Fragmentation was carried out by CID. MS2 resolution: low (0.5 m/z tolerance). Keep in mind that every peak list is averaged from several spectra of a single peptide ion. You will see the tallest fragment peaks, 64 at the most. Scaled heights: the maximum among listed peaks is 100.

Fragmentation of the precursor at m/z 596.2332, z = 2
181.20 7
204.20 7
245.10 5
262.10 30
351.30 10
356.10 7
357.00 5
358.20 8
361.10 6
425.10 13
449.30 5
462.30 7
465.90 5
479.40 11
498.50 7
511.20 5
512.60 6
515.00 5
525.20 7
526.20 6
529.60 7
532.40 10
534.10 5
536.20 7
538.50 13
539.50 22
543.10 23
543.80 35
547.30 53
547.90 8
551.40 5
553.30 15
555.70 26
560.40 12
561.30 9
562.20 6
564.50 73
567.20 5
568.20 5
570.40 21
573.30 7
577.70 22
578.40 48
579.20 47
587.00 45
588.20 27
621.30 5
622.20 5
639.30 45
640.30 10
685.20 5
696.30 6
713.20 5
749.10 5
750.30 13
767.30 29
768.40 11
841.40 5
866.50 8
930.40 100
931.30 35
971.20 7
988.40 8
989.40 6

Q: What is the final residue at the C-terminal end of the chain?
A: It is lysine (K).

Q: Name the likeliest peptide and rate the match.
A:
- NM[Oxidation]YQC[Carbamidomethyl]QM[Oxidation]GK | 99%

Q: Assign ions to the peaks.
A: {"y2": 204.20, "b2-NH3": 245.10, "b2": 262.10, "y3": 351.30, "b3": 425.10, "y4-NH3": 462.30, "y7 2+": 465.90, "y4": 479.40, "a4": 525.20, "b4-NH3": 536.20, "y8 2+": 539.50, "b4": 553.30, "precursor-H2O 2+": 587.00, "y5-H2O": 621.30, "y5-NH3": 622.20, "y5": 639.30, "y5 isotope": 640.30, "b5-NH3": 696.30, "b5": 713.20, "y6-NH3": 750.30, "y6": 767.30, "y6 isotope": 768.40, "b6": 841.40, "y7": 930.40, "y7 isotope": 931.30, "b7": 988.40, "b7 isotope": 989.40}

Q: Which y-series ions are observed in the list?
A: y2, y3, y4, y5, y6, y7 and y8.

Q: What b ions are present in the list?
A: b2, b3, b4, b5, b6 and b7.

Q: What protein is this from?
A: Probable DNA-directed RNA polymerase I subunit RPA2 (rpa2, Q9P7X8), residues 700 to 708.